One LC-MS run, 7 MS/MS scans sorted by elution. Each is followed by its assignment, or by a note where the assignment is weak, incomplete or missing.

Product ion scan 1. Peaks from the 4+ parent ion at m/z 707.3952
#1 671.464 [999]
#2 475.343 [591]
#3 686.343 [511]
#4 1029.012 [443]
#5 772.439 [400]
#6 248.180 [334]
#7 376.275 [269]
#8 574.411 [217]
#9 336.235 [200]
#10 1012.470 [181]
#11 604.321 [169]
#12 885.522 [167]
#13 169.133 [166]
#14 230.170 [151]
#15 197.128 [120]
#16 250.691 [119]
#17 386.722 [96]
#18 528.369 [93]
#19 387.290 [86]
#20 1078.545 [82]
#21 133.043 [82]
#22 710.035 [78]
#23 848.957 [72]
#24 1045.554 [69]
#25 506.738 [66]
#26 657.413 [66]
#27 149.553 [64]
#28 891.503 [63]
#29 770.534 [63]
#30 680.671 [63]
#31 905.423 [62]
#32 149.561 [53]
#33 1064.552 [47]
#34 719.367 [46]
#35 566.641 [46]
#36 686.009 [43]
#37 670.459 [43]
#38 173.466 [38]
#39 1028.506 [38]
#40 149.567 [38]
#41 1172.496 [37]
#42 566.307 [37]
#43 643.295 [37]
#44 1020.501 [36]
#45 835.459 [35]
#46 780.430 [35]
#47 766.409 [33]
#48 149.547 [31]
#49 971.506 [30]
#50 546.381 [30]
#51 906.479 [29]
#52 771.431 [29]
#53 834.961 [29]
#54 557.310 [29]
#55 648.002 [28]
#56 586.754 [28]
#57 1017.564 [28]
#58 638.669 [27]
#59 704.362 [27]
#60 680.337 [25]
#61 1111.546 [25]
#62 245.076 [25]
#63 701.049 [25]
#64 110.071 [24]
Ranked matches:
1) [TMT6plex]-K[TMT6plex]LED[Carbamidomethyl]LC[Carbamidomethyl]PSTHNMDVPVVK[TMT6plex], unlikely, 15%
2) [TMT6plex]-K[TMT6plex]LE[Carbamidomethyl]DLC[Carbamidomethyl]PSTHNMDVPVVK[TMT6plex], unlikely, 10%
3) [TMT6plex]-K[TMT6plex]LEDLC[Carbamidomethyl]PSTH[Carbamidomethyl]NMDVPVVK[TMT6plex], unlikely, 10%
4) none of these, likely, 65%
The doubt is over which residue is modified.
Measured neutral mass: 2825.552 Da
Peak assignments (top candidate):
#1 671.464 [999] <y4>
#2 475.343 [591] <y2>
#3 686.343 [511] <b13+++>
#4 1029.012 [443] <b13++>
#5 772.439 [400] <unknown>
#6 248.180 [334] <unknown>
#7 376.275 [269] <y1>
#8 574.411 [217] <y3>
#9 336.235 [200] <y4++>
#10 1012.470 [181] <unknown>
#11 604.321 [169] <b11+++>
#12 885.522 [167] <unknown>
#13 169.133 [166] <internal VP-CO>
#14 230.170 [151] <whole tag>
#15 197.128 [120] <internal VP>
#16 250.691 [119] <unknown>
#17 386.722 [96] <unknown>
#18 528.369 [93] <unknown>
#19 387.290 [86] <unknown>
#20 1078.545 [82] <b14++>
#21 133.043 [82] <immonium C(cam)>
#22 710.035 [78] <unknown>
#23 848.957 [72] <b10++>
#24 1045.554 [69] <unknown>
#25 506.738 [66] <unknown>
#26 657.413 [66] <unknown>
#27 149.553 [64] <unknown>
#28 891.503 [63] <unknown>
#29 770.534 [63] <y5>
#30 680.671 [63] <unknown>
#31 905.423 [62] <unknown>
#32 149.561 [53] <unknown>
#33 1064.552 [47] <unknown>
#34 719.367 [46] <b14+++>
#35 566.641 [46] <b10+++ M+1>
#36 686.009 [43] <unknown>
#37 670.459 [43] <unknown>
#38 173.466 [38] <unknown>
#39 1028.506 [38] <unknown>
#40 149.567 [38] <unknown>
#41 1172.496 [37] <unknown>
#42 566.307 [37] <b10+++>
#43 643.295 [37] <unknown>
#44 1020.501 [36] <b13-NH3++>
#45 835.459 [35] <unknown>
#46 780.430 [35] <b9++>
#47 766.409 [33] <unknown>
#48 149.547 [31] <unknown>
#49 971.506 [30] <b12++>
#50 546.381 [30] <unknown>
#51 906.479 [29] <unknown>
#52 771.431 [29] <unknown>
#53 834.961 [29] <unknown>
#54 557.310 [29] <y8-NH3++>
#55 648.002 [28] <b12+++>
#56 586.754 [28] <unknown>
#57 1017.564 [28] <unknown>
#58 638.669 [27] <unknown>
#59 704.362 [27] <unknown>
#60 680.337 [25] <unknown>
#61 1111.546 [25] <unknown>
#62 245.076 [25] <unknown>
#63 701.049 [25] <unknown>
#64 110.071 [24] <immonium H>

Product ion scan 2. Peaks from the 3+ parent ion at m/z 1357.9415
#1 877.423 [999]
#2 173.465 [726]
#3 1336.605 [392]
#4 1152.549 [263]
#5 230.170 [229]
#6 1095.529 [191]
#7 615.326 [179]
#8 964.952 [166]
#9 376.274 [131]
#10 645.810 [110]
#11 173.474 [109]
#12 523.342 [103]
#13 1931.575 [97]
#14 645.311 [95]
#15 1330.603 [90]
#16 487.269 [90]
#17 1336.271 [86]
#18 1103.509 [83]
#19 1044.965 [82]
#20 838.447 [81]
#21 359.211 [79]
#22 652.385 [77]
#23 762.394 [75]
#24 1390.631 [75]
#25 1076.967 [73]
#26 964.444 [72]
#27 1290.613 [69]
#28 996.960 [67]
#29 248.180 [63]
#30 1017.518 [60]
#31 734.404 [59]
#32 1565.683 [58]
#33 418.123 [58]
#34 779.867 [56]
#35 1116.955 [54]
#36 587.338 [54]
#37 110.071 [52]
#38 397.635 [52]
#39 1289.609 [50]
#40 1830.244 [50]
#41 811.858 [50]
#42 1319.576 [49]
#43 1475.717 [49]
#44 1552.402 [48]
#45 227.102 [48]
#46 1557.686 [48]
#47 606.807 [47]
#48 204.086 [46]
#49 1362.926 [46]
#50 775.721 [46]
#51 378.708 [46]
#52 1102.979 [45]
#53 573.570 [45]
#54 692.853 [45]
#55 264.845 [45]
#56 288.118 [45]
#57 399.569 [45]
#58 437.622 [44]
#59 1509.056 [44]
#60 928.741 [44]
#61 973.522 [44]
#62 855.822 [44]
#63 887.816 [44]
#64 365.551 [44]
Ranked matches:
1) [TMT6plex]-EQGAFDPETGEINWDC[Carbamidomethyl]PC[Carbamidomethyl]LGGM[Oxidation]AHGPC[Carbamidomethyl]GEEFK[TMT6plex] isolated at M+2, likely, 80%
2) none of these, unlikely, 20%
Measured neutral mass: 4070.803 Da (M+2 peak)
Peak assignments:
#1 877.423 [999] <b6>
#2 173.465 [726] <unknown>
#3 1336.605 [392] <unknown>
#4 1152.549 [263] <y8>
#5 230.170 [229] <whole tag>
#6 1095.529 [191] <y7>
#7 615.326 [179] <b4>
#8 964.952 [166] <unknown>
#9 376.274 [131] <y1>
#10 645.810 [110] <y9++ M+1>
#11 173.474 [109] <unknown>
#12 523.342 [103] <y2>
#13 1931.575 [97] <unknown>
#14 645.311 [95] <y9++>
#15 1330.603 [90] <unknown>
#16 487.269 [90] <b2>
#17 1336.271 [86] <unknown>
#18 1103.509 [83] <b8>
#19 1044.965 [82] <unknown>
#20 838.447 [81] <y5>
#21 359.211 [79] <b1>
#22 652.385 [77] <y3>
#23 762.394 [75] <b5>
#24 1390.631 [75] <b11>
#25 1076.967 [73] <unknown>
#26 964.444 [72] <unknown>
#27 1290.613 [69] <y9 M+1>
#28 996.960 [67] <unknown>
#29 248.180 [63] <unknown>
#30 1017.518 [60] <unknown>
#31 734.404 [59] <a5>
#32 1565.683 [58] <unknown>
#33 418.123 [58] <unknown>
#34 779.867 [56] <unknown>
#35 1116.955 [54] <unknown>
#36 587.338 [54] <unknown>
#37 110.071 [52] <immonium H>
#38 397.635 [52] <unknown>
#39 1289.609 [50] <y9>
#40 1830.244 [50] <unknown>
#41 811.858 [50] <unknown>
#42 1319.576 [49] <unknown>
#43 1475.717 [49] <unknown>
#44 1552.402 [48] <unknown>
#45 227.102 [48] <unknown>
#46 1557.686 [48] <unknown>
#47 606.807 [47] <unknown>
#48 204.086 [46] <unknown>
#49 1362.926 [46] <unknown>
#50 775.721 [46] <unknown>
#51 378.708 [46] <unknown>
#52 1102.979 [45] <unknown>
#53 573.570 [45] <unknown>
#54 692.853 [45] <unknown>
#55 264.845 [45] <unknown>
#56 288.118 [45] <internal ETG>
#57 399.569 [45] <unknown>
#58 437.622 [44] <unknown>
#59 1509.056 [44] <unknown>
#60 928.741 [44] <unknown>
#61 973.522 [44] <unknown>
#62 855.822 [44] <unknown>
#63 887.816 [44] <unknown>
#64 365.551 [44] <unknown>

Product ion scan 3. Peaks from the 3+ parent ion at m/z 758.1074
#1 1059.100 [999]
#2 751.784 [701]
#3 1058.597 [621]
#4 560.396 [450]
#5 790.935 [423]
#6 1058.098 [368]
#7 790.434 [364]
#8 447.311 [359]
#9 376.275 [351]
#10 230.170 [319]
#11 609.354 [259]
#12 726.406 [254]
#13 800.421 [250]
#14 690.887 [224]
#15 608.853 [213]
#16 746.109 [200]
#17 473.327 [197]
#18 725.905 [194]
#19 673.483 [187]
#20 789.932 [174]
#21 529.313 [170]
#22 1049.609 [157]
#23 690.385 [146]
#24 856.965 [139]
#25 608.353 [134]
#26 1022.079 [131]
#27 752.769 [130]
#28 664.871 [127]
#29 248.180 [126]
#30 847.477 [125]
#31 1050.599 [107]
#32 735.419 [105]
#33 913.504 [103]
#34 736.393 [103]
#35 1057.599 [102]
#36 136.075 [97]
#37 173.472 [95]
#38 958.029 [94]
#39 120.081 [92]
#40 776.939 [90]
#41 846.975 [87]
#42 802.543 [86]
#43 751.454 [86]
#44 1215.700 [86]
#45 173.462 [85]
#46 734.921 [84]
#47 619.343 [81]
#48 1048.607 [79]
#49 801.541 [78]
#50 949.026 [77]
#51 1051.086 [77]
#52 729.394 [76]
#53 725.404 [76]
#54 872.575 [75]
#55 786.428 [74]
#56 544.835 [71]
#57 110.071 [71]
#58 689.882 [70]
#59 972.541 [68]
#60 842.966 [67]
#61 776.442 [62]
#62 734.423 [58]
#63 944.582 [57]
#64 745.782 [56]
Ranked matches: unassigned
Measured neutral mass: 2271.300 Da

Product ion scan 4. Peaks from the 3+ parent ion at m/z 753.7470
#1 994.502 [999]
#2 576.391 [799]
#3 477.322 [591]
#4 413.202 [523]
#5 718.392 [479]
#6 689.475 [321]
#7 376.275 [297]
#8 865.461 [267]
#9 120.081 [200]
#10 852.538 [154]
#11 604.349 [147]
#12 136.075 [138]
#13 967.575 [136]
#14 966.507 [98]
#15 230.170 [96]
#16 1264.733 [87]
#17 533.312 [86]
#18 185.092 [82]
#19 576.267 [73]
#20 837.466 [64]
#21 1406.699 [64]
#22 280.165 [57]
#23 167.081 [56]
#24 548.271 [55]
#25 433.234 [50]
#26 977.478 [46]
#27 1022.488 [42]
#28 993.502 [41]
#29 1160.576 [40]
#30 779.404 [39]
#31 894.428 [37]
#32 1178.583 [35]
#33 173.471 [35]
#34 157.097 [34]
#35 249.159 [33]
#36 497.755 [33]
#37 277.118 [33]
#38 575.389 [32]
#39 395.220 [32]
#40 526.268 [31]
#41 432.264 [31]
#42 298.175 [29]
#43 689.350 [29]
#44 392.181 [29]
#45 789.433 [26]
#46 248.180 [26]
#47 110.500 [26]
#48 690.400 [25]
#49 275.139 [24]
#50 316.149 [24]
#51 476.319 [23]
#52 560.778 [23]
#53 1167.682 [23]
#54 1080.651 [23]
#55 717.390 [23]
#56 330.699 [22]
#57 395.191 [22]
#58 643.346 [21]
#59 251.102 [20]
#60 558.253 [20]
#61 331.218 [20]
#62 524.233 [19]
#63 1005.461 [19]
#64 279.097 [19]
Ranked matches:
1) [TMT6plex]-TTTANFEPSLDYIVTK[TMT6plex] isolated at M+1, confident, 99%
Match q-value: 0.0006
Protein's organism: Chaetomium thermophilum
Measured neutral mass: 2258.219 Da (M+1 peak)
Peak assignments:
#1 994.502 [999] <b7>
#2 576.391 [799] <y3>
#3 477.322 [591] <y2>
#4 413.202 [523] <internal PSLD>
#5 718.392 [479] <b5>
#6 689.475 [321] <y4>
#7 376.275 [297] <y1>
#8 865.461 [267] <b6>
#9 120.081 [200] <immonium F>
#10 852.538 [154] <y5>
#11 604.349 [147] <b4>
#12 136.075 [138] <immonium Y>
#13 967.575 [136] <unknown>
#14 966.507 [98] <a7>
#15 230.170 [96] <whole tag>
#16 1264.733 [87] <y9>
#17 533.312 [86] <b3>
#18 185.092 [82] <internal PS>
#19 576.267 [73] <internal PSLDY>
#20 837.466 [64] <a6>
#21 1406.699 [64] <b11>
#22 280.165 [57] <internal PSL-H2O>
#23 167.081 [56] <internal PS-H2O>
#24 548.271 [55] <unknown>
#25 433.234 [50] <unknown>
#26 977.478 [46] <b7-NH3>
#27 1022.488 [42] <unknown>
#28 993.502 [41] <unknown>
#29 1160.576 [40] <b9-H2O>
#30 779.404 [39] <unknown>
#31 894.428 [37] <unknown>
#32 1178.583 [35] <b9>
#33 173.471 [35] <unknown>
#34 157.097 [34] <internal PS-CO>
#35 249.159 [33] <unknown>
#36 497.755 [33] <unknown>
#37 277.118 [33] <internal FE>
#38 575.389 [32] <unknown>
#39 395.220 [32] <unknown>
#40 526.268 [31] <unknown>
#41 432.264 [31] <b2>
#42 298.175 [29] <internal PSL>
#43 689.350 [29] <internal PSLDYI>
#44 392.181 [29] <internal LDY>
#45 789.433 [26] <unknown>
#46 248.180 [26] <unknown>
#47 110.500 [26] <unknown>
#48 690.400 [25] <a5>
#49 275.139 [24] <unknown>
#50 316.149 [24] <internal SLD>
#51 476.319 [23] <unknown>
#52 560.778 [23] <unknown>
#53 1167.682 [23] <y8>
#54 1080.651 [23] <y7>
#55 717.390 [23] <unknown>
#56 330.699 [22] <unknown>
#57 395.191 [22] <unknown>
#58 643.346 [21] <y15+++>
#59 251.102 [20] <internal DY-CO>
#60 558.253 [20] <unknown>
#61 331.218 [20] <b1>
#62 524.233 [19] <unknown>
#63 1005.461 [19] <unknown>
#64 279.097 [19] <internal DY>

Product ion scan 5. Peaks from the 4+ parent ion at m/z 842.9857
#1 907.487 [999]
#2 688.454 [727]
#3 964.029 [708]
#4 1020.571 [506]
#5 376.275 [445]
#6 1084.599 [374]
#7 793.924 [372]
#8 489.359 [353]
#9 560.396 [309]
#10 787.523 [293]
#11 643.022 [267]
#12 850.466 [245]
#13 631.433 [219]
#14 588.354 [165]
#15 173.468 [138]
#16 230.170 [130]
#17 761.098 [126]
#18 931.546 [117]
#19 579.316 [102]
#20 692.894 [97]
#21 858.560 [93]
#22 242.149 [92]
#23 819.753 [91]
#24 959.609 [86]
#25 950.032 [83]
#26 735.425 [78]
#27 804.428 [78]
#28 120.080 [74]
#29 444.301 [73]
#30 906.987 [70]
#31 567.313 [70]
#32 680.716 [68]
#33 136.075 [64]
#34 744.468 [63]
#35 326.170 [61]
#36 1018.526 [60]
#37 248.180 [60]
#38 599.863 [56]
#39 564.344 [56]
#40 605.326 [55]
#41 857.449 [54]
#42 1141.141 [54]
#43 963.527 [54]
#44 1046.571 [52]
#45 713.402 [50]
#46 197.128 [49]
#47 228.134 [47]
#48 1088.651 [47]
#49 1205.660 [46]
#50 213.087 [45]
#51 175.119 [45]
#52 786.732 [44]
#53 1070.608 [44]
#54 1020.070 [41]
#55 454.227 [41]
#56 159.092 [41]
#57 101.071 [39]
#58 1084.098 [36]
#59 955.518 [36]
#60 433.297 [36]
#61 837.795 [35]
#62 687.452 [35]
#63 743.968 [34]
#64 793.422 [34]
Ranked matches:
1) [TMT6plex]-TIPGDK[TMT6plex]AGE[Carbamidomethyl]SDINILQLETAVGAAIK[TMT6plex], possible, 40%
2) [TMT6plex]-TIPGD[Carbamidomethyl]K[TMT6plex]AGESDINILQLETAVGAAIK[TMT6plex], unlikely, 25%
3) none of these, unlikely, 35%
The doubt is over which residue is modified.
Measured neutral mass: 3367.914 Da
Peak assignments (top candidate):
#1 907.487 [999] <b13++>
#2 688.454 [727] <y5>
#3 964.029 [708] <b14++>
#4 1020.571 [506] <b15++>
#5 376.275 [445] <y1>
#6 1084.599 [374] <b16++>
#7 793.924 [372] <b11++>
#8 489.359 [353] <y2>
#9 560.396 [309] <y3>
#10 787.523 [293] <y6>
#11 643.022 [267] <unknown>
#12 850.466 [245] <b12++>
#13 631.433 [219] <y4>
#14 588.354 [165] <unknown>
#15 173.468 [138] <unknown>
#16 230.170 [130] <whole tag>
#17 761.098 [126] <unknown>
#18 931.546 [117] <unknown>
#19 579.316 [102] <unknown>
#20 692.894 [97] <b9++>
#21 858.560 [93] <y7>
#22 242.149 [92] <internal LQ>
#23 819.753 [91] <unknown>
#24 959.609 [86] <y8>
#25 950.032 [83] <unknown>
#26 735.425 [78] <unknown>
#27 804.428 [78] <unknown>
#28 120.080 [74] <unknown>
#29 444.301 [73] <b2>
#30 906.987 [70] <unknown>
#31 567.313 [70] <unknown>
#32 680.716 [68] <unknown>
#33 136.075 [64] <unknown>
#34 744.468 [63] <unknown>
#35 326.170 [61] <unknown>
#36 1018.526 [60] <unknown>
#37 248.180 [60] <unknown>
#38 599.863 [56] <b8++>
#39 564.344 [56] <unknown>
#40 605.326 [55] <unknown>
#41 857.449 [54] <unknown>
#42 1141.141 [54] <b17++>
#43 963.527 [54] <unknown>
#44 1046.571 [52] <unknown>
#45 713.402 [50] <b5>
#46 197.128 [49] <unknown>
#47 228.134 [47] <internal IN>
#48 1088.651 [47] <y9>
#49 1205.660 [46] <b18++>
#50 213.087 [45] <unknown>
#51 175.119 [45] <unknown>
#52 786.732 [44] <unknown>
#53 1070.608 [44] <unknown>
#54 1020.070 [41] <unknown>
#55 454.227 [41] <unknown>
#56 159.092 [41] <unknown>
#57 101.071 [39] <immonium Q>
#58 1084.098 [36] <unknown>
#59 955.518 [36] <b14-NH3++>
#60 433.297 [36] <unknown>
#61 837.795 [35] <unknown>
#62 687.452 [35] <unknown>
#63 743.968 [34] <unknown>
#64 793.422 [34] <unknown>

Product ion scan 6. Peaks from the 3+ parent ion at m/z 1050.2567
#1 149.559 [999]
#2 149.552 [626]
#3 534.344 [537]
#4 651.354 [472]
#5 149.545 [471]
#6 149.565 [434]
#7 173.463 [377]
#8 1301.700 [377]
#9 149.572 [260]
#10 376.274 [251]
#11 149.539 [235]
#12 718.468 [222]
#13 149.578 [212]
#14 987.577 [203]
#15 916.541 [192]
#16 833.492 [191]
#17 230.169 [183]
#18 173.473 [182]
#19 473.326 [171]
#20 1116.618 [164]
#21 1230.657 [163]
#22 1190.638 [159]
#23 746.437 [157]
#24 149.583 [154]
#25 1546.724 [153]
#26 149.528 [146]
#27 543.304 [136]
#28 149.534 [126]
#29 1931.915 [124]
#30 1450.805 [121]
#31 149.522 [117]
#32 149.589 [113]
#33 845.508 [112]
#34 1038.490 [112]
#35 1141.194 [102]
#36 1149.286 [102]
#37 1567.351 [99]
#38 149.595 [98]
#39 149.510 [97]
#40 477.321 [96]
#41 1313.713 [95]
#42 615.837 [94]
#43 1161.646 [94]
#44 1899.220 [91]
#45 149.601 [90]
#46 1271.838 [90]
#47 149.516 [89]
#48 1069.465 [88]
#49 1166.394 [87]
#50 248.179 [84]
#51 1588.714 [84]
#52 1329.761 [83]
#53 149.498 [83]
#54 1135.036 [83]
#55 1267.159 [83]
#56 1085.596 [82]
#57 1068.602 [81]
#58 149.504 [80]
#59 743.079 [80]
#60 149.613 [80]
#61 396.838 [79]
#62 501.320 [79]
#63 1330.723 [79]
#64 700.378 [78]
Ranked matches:
1) [TMT6plex]-QLFQVAAENAPSIVFIDEIDAIGTK[TMT6plex] isolated at M+1, probable, 90%
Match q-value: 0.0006
Protein's organism: Chaetomium thermophilum
Measured neutral mass: 3147.748 Da (M+1 peak)
Peak assignments:
#1 149.559 [999] <unknown>
#2 149.552 [626] <unknown>
#3 534.344 [537] <y3>
#4 651.354 [472] <unknown>
#5 149.545 [471] <unknown>
#6 149.565 [434] <unknown>
#7 173.463 [377] <unknown>
#8 1301.700 [377] <b10>
#9 149.572 [260] <unknown>
#10 376.274 [251] <y1>
#11 149.539 [235] <unknown>
#12 718.468 [222] <y5>
#13 149.578 [212] <unknown>
#14 987.577 [203] <b7>
#15 916.541 [192] <b6>
#16 833.492 [191] <y6>
#17 230.169 [183] <whole tag>
#18 173.473 [182] <unknown>
#19 473.326 [171] <unknown>
#20 1116.618 [164] <b8>
#21 1230.657 [163] <b9>
#22 1190.638 [159] <y9>
#23 746.437 [157] <b4>
#24 149.583 [154] <unknown>
#25 1546.724 [153] <unknown>
#26 149.528 [146] <unknown>
#27 543.304 [136] <unknown>
#28 149.534 [126] <unknown>
#29 1931.915 [124] <unknown>
#30 1450.805 [121] <y11>
#31 149.522 [117] <unknown>
#32 149.589 [113] <unknown>
#33 845.508 [112] <b5>
#34 1038.490 [112] <unknown>
#35 1141.194 [102] <unknown>
#36 1149.286 [102] <unknown>
#37 1567.351 [99] <unknown>
#38 149.595 [98] <unknown>
#39 149.510 [97] <unknown>
#40 477.321 [96] <y2>
#41 1313.713 [95] <unknown>
#42 615.837 [94] <unknown>
#43 1161.646 [94] <unknown>
#44 1899.220 [91] <unknown>
#45 149.601 [90] <unknown>
#46 1271.838 [90] <unknown>
#47 149.516 [89] <unknown>
#48 1069.465 [88] <unknown>
#49 1166.394 [87] <unknown>
#50 248.179 [84] <unknown>
#51 1588.714 [84] <unknown>
#52 1329.761 [83] <unknown>
#53 149.498 [83] <unknown>
#54 1135.036 [83] <unknown>
#55 1267.159 [83] <unknown>
#56 1085.596 [82] <unknown>
#57 1068.602 [81] <unknown>
#58 149.504 [80] <unknown>
#59 743.079 [80] <unknown>
#60 149.613 [80] <unknown>
#61 396.838 [79] <unknown>
#62 501.320 [79] <unknown>
#63 1330.723 [79] <unknown>
#64 700.378 [78] <unknown>

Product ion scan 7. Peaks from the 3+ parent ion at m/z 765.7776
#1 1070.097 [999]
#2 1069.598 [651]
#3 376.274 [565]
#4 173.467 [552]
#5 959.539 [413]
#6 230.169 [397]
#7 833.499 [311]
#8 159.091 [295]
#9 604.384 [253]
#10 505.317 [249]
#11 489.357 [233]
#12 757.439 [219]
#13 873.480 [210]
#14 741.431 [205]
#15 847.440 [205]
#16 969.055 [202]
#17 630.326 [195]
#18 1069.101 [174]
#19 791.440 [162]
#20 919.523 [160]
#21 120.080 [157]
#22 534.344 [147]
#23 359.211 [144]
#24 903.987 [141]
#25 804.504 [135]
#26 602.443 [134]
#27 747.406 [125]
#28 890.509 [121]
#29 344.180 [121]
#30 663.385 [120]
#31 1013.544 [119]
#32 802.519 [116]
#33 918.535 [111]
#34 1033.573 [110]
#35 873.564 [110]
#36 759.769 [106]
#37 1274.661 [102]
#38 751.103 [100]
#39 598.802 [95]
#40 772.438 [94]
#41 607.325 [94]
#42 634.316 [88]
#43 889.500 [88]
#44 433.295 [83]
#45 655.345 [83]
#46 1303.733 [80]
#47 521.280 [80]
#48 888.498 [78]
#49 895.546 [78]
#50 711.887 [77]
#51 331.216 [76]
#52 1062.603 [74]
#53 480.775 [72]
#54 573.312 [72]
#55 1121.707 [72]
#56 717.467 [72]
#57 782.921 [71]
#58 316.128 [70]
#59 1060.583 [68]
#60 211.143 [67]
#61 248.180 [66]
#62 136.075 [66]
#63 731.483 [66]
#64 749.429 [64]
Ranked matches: no confident match
Measured neutral mass: 2294.311 Da

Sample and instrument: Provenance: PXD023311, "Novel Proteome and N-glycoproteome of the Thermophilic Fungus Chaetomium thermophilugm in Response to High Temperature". This sample is of Thermochaetoides thermophila origin. Digested with trypsin. The spectra come from Q Exactive Plus, and fragmentation was by HCD.